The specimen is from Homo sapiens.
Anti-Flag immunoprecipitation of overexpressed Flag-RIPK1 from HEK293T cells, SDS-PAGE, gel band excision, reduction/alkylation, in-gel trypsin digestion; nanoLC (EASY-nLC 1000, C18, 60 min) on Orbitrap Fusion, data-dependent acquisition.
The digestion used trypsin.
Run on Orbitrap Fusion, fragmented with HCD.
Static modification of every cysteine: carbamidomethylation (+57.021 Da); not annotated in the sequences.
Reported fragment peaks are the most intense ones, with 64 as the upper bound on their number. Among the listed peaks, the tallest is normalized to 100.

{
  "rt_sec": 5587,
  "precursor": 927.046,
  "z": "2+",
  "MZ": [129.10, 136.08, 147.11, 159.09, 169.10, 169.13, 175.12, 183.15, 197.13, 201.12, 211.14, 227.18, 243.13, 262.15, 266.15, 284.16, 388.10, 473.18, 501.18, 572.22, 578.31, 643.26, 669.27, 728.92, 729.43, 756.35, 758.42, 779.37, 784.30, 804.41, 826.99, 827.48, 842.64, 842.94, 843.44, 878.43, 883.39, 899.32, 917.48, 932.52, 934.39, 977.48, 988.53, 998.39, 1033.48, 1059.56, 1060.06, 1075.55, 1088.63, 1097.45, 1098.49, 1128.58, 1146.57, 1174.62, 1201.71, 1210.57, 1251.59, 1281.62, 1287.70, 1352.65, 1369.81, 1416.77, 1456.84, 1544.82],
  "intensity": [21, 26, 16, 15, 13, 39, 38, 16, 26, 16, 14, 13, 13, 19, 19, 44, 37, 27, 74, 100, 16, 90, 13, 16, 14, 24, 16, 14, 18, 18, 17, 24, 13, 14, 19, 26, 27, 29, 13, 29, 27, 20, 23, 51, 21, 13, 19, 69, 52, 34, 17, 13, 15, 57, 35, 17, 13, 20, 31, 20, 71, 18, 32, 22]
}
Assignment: LSPVSPALGVLQLHFFK (99%)
Modifications: none | Formula: C90H141N21O21 | Monoisotopic mass: 1852.0611 Da | Intensity explained: 20% | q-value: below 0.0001 | From protein: tRNA wybutosine-synthesizing protein 4 (LCMT2, O60294) | Taxon: Homo sapiens | Observed mass: 1852.077 Da | Order not shown by the fragments: L1-S2, P3-V4, P6-A7, G9-V10, L11-L13, H14-F16
Marked peaks:
147.11 → y1
578.31 → y4
932.52 → y7
1088.63 → y9
1201.71 → y10
1369.81 → y12
1456.84 → y13
728.92 → y13++
826.99 → y15++
201.12 → b2
129.10 → y1-H2O
827.48 → y15++ isotope